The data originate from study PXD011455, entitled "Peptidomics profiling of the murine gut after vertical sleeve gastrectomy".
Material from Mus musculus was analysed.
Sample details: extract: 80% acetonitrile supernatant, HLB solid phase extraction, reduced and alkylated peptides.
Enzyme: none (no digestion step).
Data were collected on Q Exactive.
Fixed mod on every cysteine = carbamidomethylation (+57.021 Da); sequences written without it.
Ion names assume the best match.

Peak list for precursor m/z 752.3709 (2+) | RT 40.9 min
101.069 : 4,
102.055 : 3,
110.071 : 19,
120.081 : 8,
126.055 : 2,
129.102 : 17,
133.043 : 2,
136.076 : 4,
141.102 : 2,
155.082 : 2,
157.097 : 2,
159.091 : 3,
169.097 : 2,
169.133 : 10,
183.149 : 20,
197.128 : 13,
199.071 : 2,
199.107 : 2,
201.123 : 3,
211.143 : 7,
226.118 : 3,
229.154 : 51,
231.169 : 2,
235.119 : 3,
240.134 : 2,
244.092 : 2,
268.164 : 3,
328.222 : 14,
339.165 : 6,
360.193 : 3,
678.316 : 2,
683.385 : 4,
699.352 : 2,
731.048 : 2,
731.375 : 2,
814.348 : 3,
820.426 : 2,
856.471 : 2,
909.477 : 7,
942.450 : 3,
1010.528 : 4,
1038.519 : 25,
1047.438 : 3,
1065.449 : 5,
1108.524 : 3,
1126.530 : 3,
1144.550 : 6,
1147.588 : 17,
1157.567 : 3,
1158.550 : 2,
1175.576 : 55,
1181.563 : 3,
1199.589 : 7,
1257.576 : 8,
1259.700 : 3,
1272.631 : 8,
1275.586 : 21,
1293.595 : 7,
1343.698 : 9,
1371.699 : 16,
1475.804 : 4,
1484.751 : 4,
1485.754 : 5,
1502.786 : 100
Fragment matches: 229.15 = y2; 1275.59 = b12; 183.15 = a2; 1257.58 = b12-H2O; 211.14 = b2; 1293.60 = y12; 1144.55 = b11; 942.45 = b9; 102.06 = imm E; 1126.53 = b11-H2O; 268.16 = b3; 814.35 = b8; 360.19 = y3; 678.32 = b13-NH3++
Potential peptides:
  PIGSENSEKTTMPL - fairly high, 90%
PTMs: none
Elemental formula: C63H106N16O24S
Error: -0.9 ppm
Bonds covered: 6 of 13
Source protein: Alpha-S1-casein (CSN1S1, P02662)
Location: 200-213
Precursor neutral mass: 1502.727 Da
Order not fixed by the main ion series: P1-I2, S4-E8, P13-L14